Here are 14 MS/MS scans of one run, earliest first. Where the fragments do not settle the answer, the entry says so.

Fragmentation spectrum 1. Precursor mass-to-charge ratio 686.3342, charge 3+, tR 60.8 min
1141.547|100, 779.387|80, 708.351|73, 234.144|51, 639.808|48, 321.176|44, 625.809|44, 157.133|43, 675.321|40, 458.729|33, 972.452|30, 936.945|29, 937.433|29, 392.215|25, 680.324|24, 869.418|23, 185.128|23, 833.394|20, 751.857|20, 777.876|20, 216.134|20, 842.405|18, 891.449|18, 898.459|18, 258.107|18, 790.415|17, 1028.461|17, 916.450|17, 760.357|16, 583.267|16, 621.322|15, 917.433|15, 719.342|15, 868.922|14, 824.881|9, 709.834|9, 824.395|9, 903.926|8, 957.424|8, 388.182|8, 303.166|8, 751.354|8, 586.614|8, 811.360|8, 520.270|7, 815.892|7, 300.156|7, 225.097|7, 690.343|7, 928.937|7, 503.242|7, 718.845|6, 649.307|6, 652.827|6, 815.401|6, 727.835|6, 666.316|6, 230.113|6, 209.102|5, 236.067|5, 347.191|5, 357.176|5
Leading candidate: not identified

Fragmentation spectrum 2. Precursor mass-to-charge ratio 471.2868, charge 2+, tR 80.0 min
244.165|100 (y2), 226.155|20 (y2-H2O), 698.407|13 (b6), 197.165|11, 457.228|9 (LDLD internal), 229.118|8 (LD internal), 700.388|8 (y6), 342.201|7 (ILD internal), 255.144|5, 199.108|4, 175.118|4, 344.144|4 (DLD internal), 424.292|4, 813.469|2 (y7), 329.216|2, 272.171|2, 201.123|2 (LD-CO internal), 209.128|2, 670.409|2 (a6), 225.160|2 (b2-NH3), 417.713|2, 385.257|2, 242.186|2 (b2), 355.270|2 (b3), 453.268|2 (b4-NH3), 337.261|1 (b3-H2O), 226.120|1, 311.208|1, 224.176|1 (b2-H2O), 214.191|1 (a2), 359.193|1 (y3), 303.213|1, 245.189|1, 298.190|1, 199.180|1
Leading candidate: KILDLDPK (more likely than not)

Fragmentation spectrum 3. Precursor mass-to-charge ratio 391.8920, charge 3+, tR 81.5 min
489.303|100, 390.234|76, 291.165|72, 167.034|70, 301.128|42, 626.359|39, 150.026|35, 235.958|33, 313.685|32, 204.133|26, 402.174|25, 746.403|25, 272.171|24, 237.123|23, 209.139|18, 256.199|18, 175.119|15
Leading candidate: no peptide assigned

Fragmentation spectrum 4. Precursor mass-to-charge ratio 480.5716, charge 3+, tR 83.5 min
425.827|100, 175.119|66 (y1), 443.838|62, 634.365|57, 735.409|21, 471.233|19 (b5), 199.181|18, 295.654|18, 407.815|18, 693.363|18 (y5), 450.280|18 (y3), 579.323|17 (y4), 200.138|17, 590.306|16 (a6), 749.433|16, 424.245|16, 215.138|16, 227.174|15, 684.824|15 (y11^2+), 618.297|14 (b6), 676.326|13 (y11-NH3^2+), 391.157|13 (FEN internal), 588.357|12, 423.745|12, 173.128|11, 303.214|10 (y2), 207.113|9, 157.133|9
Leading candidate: AGARDFENEFKR (almost certain)
Mods: none
Calculated monoisotopic mass: 1438.6953 Da
Precursor mass error: -1.6 ppm
Stretches of unproven order: G2-D5

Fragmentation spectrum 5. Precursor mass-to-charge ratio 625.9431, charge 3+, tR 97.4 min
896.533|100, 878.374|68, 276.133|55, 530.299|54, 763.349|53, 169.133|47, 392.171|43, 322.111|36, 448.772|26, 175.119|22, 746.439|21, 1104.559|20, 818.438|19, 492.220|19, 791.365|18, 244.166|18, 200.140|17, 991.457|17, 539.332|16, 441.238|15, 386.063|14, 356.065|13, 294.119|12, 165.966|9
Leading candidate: no reliable match

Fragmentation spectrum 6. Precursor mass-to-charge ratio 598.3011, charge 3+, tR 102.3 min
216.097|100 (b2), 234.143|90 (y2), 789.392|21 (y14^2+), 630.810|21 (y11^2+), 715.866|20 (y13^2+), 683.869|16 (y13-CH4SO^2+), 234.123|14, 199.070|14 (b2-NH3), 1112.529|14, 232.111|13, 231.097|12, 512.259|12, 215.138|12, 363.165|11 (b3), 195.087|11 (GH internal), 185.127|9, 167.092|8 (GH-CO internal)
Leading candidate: TNFGIGHSIKEM[Oxidation]LDSK (highly likely)
Mods: oxidation on M12
Calculated monoisotopic mass: 1791.8825 Da
Precursor mass error: -0.6 ppm
Stretches of unproven order: T1-N2, G4-I5, G6-D14, S15-K16

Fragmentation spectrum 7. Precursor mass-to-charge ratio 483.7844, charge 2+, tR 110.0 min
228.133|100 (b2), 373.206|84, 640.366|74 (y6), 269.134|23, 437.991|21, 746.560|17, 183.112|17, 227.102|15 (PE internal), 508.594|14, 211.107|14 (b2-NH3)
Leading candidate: INVPELPGK (more likely than not)

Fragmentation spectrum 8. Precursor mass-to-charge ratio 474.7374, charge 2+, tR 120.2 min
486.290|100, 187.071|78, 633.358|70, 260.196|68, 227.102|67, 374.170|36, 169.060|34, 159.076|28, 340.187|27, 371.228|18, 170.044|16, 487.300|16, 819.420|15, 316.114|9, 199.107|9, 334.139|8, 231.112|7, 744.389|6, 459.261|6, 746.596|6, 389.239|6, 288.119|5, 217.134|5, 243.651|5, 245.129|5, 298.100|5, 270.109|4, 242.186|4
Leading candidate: no confident match

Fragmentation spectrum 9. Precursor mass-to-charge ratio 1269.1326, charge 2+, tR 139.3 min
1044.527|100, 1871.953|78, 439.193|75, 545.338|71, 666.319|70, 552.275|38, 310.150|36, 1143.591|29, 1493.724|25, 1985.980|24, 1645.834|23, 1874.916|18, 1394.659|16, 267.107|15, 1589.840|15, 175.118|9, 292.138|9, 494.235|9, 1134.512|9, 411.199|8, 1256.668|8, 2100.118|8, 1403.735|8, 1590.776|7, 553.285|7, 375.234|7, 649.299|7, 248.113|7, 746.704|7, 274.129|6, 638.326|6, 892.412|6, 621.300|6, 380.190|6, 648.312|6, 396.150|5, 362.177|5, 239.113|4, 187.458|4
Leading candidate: no peptide assigned

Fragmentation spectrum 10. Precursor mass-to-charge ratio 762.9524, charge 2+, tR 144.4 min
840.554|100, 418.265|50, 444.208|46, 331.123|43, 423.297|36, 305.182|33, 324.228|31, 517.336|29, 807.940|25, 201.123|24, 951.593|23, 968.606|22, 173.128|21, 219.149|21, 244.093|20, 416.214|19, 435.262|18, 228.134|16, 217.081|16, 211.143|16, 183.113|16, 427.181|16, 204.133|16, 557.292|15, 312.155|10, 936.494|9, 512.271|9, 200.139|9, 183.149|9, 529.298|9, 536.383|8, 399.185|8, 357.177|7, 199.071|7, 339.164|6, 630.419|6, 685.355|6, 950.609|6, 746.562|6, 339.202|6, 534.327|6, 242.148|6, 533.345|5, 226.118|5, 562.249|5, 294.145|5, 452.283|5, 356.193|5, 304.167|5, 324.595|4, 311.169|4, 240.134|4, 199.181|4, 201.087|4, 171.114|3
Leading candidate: not identified

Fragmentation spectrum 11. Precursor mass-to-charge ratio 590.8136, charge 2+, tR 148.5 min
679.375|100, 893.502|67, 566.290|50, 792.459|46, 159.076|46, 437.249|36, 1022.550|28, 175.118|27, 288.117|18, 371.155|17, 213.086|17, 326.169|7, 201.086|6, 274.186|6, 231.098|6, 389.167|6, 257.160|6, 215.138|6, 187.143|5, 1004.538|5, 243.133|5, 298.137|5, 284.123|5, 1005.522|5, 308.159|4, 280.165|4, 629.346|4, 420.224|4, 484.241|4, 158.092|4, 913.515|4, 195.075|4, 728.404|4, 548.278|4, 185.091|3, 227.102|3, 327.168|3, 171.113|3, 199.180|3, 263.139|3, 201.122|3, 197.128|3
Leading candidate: no reliable match

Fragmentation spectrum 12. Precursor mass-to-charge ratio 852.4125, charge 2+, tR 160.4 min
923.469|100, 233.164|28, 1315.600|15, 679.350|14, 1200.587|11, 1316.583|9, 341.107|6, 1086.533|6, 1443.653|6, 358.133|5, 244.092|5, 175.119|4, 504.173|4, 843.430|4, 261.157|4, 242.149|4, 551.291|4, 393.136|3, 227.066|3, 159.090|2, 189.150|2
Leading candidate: not identified

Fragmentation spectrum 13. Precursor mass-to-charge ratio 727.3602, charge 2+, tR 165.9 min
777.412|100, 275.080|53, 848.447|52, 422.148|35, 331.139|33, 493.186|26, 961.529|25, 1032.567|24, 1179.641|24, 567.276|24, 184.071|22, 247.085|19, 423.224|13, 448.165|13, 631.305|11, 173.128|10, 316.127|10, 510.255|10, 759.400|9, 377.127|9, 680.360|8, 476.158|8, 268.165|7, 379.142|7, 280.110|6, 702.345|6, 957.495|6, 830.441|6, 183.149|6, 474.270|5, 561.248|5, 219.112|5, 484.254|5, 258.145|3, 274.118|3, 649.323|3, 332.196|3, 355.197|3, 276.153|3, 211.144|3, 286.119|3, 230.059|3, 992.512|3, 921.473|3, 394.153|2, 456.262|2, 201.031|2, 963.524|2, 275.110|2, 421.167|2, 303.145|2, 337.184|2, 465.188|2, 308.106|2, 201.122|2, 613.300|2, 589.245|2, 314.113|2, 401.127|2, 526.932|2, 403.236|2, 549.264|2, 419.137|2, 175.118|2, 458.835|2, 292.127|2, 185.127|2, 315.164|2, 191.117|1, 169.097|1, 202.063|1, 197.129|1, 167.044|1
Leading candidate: no reliable match

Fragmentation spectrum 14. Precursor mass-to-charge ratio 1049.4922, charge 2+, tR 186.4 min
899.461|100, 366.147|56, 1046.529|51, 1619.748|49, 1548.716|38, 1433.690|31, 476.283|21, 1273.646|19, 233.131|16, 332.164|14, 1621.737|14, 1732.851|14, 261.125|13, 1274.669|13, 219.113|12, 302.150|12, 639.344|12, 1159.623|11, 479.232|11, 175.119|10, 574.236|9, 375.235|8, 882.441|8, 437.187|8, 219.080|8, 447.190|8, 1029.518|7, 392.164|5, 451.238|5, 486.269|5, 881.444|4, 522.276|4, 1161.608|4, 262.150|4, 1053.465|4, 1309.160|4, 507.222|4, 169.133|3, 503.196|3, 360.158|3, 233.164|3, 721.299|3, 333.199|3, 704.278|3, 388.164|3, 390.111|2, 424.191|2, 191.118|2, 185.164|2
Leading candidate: no confident match

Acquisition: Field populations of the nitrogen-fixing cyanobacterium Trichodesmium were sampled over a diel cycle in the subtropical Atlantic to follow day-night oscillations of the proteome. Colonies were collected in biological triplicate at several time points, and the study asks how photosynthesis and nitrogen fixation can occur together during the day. Sample conditions: organism: Trichodesmium; material: colonies of mixed morphology; setting: open ocean surface, subtropical Atlantic; extract: SDS protein extract, tryptic digest. Digest: trypsin. The peptides were measured on Q Exactive HF.